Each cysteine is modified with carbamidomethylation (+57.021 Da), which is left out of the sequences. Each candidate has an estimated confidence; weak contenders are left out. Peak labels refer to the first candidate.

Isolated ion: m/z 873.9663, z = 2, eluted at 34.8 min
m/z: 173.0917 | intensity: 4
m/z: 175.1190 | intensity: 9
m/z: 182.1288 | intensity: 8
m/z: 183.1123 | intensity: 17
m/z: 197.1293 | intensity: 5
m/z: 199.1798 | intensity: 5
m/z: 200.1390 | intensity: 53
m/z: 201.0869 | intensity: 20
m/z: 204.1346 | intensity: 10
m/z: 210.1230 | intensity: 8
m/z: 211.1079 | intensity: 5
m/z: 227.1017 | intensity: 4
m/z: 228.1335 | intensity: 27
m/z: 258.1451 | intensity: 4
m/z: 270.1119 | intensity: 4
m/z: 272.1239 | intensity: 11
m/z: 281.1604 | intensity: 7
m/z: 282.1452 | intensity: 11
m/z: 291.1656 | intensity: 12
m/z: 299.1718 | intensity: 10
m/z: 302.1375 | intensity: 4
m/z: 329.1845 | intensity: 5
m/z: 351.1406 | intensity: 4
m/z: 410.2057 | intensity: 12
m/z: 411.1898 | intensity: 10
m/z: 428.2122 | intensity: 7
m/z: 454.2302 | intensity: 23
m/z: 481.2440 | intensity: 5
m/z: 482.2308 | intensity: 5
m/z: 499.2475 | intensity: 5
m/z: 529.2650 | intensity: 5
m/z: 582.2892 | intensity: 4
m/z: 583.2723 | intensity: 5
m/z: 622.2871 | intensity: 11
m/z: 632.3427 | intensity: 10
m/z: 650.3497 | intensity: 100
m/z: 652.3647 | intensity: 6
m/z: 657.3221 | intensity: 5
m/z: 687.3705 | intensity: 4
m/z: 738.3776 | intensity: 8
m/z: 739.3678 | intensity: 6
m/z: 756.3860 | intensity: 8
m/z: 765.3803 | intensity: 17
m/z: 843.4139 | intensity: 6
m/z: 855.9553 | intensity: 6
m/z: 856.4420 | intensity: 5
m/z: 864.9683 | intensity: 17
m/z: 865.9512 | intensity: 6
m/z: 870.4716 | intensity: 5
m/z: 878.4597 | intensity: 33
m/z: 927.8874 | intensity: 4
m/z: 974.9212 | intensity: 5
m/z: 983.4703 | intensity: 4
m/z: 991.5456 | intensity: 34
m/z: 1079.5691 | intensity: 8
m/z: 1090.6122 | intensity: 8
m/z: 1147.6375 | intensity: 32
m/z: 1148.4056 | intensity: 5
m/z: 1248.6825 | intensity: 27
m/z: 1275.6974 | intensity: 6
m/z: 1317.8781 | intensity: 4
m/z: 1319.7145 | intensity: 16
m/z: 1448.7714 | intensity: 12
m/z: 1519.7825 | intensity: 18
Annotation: 204.1346 y2 +GK | 291.1656 y3 +S | 454.2302 y4 +Y | 650.3497 y6 +PV | 765.3803 y7 +D | 878.4597 y8 +L | 991.5456 y9 +I | 1090.6122 y10 +V | 1147.6375 y11 +G | 1248.6825 y12 +T | 1319.7145 y13 +A | 1448.7714 y14 +E | 1519.7825 y15 +A | 228.1335 b2 +QV | 299.1718 b3 +A | 428.2122 b4 +E | 499.2475 b5 +A | 657.3221 b7 +TG | 756.3860 b8 +V | 632.3427 y6-18 | 210.1230 b2-18 | 211.1079 b2-17 | 281.1604 b3-18 | 282.1452 b3-17 | 410.2057 b4-18 | 411.1898 b4-17 | 481.2440 b5-18 | 482.2308 b5-17 | 582.2892 b6-18 | 583.2723 b6-17 | 738.3776 b8-18 | 739.3678 b8-17 | 1079.5691 b11-18 | 1275.6974 b13-18 | 200.1390 a2 | 864.9683 precursor-18^2 | 173.0917 AT internal | 197.1293 PV internal | 201.0869 AE internal | 258.1451 TGV internal | 272.1239 AEA internal
Plausible peptides:
- QVAEATGVILDPVYSGK (confidence 99%)
PTMs: none; Elemental formula: C78H127N19O26; Intensity explained: 82%; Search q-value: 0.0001; Observed mass: 1745.918 Da

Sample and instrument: The sample material stems from Nicotiana benthamiana. Recorded for this sample: material: leaf; treatment: biotin labelling; time: 2 h; extract: streptavidin enrichment of biotinylated proteins. The sample was digested using trypsin. Note that the data were acquired on Q Exactive with HCD fragmentation.